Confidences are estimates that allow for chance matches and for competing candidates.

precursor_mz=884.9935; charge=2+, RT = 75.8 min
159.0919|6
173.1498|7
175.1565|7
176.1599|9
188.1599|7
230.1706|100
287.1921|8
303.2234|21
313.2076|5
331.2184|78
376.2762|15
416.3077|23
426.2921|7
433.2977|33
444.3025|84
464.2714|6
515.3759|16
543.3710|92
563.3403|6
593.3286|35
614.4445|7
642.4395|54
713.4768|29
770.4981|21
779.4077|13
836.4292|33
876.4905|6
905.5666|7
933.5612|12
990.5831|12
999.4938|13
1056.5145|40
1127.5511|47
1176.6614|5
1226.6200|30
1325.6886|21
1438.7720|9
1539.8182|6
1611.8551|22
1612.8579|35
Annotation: 376.28 (y1), 433.30 (y2), 593.33 (y3), 779.41 (y4), 836.43 (y5), 999.49 (y6), 1056.51 (y7), 1127.55 (y8), 1226.62 (y9), 1325.69 (y10), 1438.77 (y11), 331.22 (b1), 444.30 (b2), 543.37 (b3), 642.44 (b4), 713.48 (b5), 770.50 (b6), 933.56 (b7), 990.58 (b8), 1176.66 (b9), 426.29 (b2-18), 303.22 (a1), 416.31 (a2), 515.38 (a3), 614.44 (a4), 905.57 (a7), 876.49 (parent-17^2+), 159.09 (imm. W), 230.17 (tag ion)
Hits:
* [+229.1629]-TIVVAGYGWC[+57.0215]GK[+229.1629] | 99%
Mods: a TMT 6/10/11-plex tag on the N-terminus, carbamidomethylation on C10 and a TMT 6/10/11-plex tag on K12
Calculated monoisotopic mass: 1767.9748 Da
Precursor mass error: -1.3 ppm
Bond coverage: 11 of 11
Neutral mass: 1767.972 Da
Stretches of unproven order: none

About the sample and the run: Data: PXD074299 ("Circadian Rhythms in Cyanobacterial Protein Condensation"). The sample was prepared from Synechococcus elongatus PCC 7942 = FACHB-805. Sample details: strain: PCC 7942; time: dusk; extract: soluble supernatant fraction. Cleaved with trypsin. MS instrument: Orbitrap Fusion Lumos | fragmentation: HCD.